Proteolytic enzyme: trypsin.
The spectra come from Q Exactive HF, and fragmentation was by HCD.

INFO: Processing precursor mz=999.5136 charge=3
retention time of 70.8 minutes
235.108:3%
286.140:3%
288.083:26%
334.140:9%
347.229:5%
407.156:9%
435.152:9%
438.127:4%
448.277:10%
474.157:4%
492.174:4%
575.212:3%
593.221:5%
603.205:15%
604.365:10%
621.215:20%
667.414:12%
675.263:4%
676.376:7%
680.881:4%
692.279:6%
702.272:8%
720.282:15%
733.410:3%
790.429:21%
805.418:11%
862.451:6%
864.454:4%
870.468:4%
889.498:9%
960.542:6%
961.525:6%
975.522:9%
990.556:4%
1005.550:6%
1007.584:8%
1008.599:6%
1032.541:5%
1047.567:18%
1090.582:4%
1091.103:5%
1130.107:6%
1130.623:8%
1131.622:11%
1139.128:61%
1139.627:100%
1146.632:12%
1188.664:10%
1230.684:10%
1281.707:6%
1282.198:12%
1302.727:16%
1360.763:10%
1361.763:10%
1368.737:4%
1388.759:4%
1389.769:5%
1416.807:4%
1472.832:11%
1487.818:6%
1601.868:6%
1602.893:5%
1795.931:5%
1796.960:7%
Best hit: N[Deamidated]GDFGEVPGITLGHEGVGVVTAVGEGVTSLK (confident)
Calculated mass: 2995.5138 Da
Precursor error: +1.7 ppm
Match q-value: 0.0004
Measured neutral mass: 2995.519 Da
Residues whose order the peaks leave open: N1-D3, P8-I10, T11-H14, G16-T21, G26-V27, S29-K31
Assigned peaks: 347.229 y3, 448.277 y4, 604.365 y6, 733.410 y7, 790.429 y8, 889.498 y9, 960.542 y10, 1472.832 y16, 1601.868 y17, 1005.550 y21^2, 1139.128 y24^2, 1188.664 y25^2, 1281.707 y27^2, 288.083 b3, 435.152 b4, 492.174 b5, 621.215 b6, 720.282 b7, 1130.107 y24-H2O^2, 1130.623 y24-NH3^2, 474.157 b5-H2O, 603.205 b6-H2O, 702.272 b7-H2O, 407.156 a4, 593.221 a6, 286.140 internal-GEV, 334.140 internal-FGE, 1139.627 y24^2 isotope, 1282.198 y27^2 isotope